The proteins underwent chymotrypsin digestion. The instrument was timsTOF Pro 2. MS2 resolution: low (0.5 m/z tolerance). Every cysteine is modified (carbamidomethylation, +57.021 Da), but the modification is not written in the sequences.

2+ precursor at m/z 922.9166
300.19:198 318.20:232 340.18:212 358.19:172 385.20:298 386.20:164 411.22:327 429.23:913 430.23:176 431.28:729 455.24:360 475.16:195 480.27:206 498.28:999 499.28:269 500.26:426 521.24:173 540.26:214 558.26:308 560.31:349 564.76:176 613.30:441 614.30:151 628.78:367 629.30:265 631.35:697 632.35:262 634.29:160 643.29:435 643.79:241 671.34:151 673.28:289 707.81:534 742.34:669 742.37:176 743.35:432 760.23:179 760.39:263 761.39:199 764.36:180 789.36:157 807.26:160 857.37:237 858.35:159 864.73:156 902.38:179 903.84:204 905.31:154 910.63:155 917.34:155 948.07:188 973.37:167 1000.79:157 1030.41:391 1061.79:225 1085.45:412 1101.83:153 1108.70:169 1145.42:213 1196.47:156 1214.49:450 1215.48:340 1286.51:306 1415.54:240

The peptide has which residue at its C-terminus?
Leucine or isoleucine, written L/I.

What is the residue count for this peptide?
Number of residues: 17.

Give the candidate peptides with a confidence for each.
* GTPELDEDDLEAELDAL: 0.99

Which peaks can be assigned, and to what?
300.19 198 y(3)-H2O
318.20 232 y(3)
340.18 212 unknown
358.19 172 unknown
385.20 298 b(4)
386.20 164 unknown
411.22 327 unknown
429.23 913 unknown
430.23 176 unknown
431.28 729 y(4)
455.24 360 unknown
475.16 195 unknown
480.27 206 b(5)-H2O
498.28 999 b(5)
499.28 269 b(5) isotope
500.26 426 unknown
521.24 173 unknown
540.26 214 unknown
558.26 308 unknown
560.31 349 y(5)
564.76 176 unknown
613.30 441 b(6)
614.30 151 b(6) isotope
628.78 367 unknown
629.30 265 unknown
631.35 697 y(6)
632.35 262 y(6) isotope
634.29 160 unknown
643.29 435 unknown
643.79 241 unknown
671.34 151 unknown
673.28 289 unknown
707.81 534 unknown
742.34 669 b(7)
742.37 176 unknown
743.35 432 unknown
760.23 179 unknown
760.39 263 y(7)
761.39 199 unknown
764.36 180 unknown
789.36 157 unknown
807.26 160 unknown
857.37 237 b(8)
858.35 159 b(8) isotope
864.73 156 unknown
902.38 179 unknown
903.84 204 unknown
905.31 154 unknown
910.63 155 unknown
917.34 155 unknown
948.07 188 unknown
973.37 167 unknown
1000.79 157 unknown
1030.41 391 unknown
1061.79 225 unknown
1085.45 412 b(10)
1101.83 153 unknown
1108.70 169 unknown
1145.42 213 unknown
1196.47 156 b(11)-H2O
1214.49 450 b(11)
1215.48 340 b(11) isotope
1286.51 306 unknown
1415.54 240 unknown

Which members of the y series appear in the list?
y3, y4, y5, y6 and y7.

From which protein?
Charged multivesicular body protein 5 (CHMP5, Q9NZZ3), residues 154 to 170.

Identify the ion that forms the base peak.
The peak at m/z 498.28 comes from b(5), that is, the first 5 residues (GTPEL), charge 1+.

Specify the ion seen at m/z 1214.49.
That peak, m/z 1214.49, is b(11): the first 11 residues (GTPELDEDDLE), charge 1+.